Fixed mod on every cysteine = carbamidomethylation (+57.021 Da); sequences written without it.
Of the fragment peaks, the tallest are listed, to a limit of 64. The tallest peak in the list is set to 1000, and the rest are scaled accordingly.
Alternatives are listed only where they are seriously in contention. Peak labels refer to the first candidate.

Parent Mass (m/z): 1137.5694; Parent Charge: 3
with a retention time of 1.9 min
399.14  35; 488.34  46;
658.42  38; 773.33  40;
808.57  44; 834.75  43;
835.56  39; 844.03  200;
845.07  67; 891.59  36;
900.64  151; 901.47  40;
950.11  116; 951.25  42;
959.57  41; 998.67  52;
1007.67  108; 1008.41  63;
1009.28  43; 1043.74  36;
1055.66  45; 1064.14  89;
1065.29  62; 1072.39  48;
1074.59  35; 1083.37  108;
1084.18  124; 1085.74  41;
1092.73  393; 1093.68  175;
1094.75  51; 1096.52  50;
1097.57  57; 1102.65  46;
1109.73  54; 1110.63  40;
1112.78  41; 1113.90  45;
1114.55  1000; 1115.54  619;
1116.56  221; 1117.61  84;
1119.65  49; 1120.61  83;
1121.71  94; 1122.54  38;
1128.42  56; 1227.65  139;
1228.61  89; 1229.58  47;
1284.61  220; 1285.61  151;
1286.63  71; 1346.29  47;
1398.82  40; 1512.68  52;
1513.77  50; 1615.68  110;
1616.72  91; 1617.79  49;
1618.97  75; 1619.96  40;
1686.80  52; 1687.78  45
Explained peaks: y4+ = 488.34; y6+ = 658.42; y7+ = 773.33; b13++ = 808.57; b14++ = 844.03; b15++ = 900.64; b16++ = 950.11; b17++ = 1007.67; b18++ = 1064.14; b19-H2O++ = 1083.37; b19++ = 1092.73; y10-H2O+ = 1096.52; y10-NH3+ = 1097.57; y10+ = 1114.55; y10+ iso1 = 1115.54; y11+ = 1227.65; y11+ iso1 = 1228.61; y12+ = 1284.61; y12+ iso1 = 1285.61; y14+ = 1512.68; y14+ iso1 = 1513.77; b13+ = 1615.68; b13+ iso1 = 1616.72; b29++ = 1618.97; b14+ = 1686.80; b14+ iso1 = 1687.78
Call: [Acetyl]-EADYYLNEHLPDIAIVDLGLPDEDGLSLIR
Chance of being right: 35%
Alternative assignments: none in contention

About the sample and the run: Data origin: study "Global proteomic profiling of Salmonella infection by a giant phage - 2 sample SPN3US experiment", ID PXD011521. The digesting enzyme was trypsin. Acquisition was done on LTQ Orbitrap Velos. Fragments were measured at unit resolution, so match them within 0.5 m/z.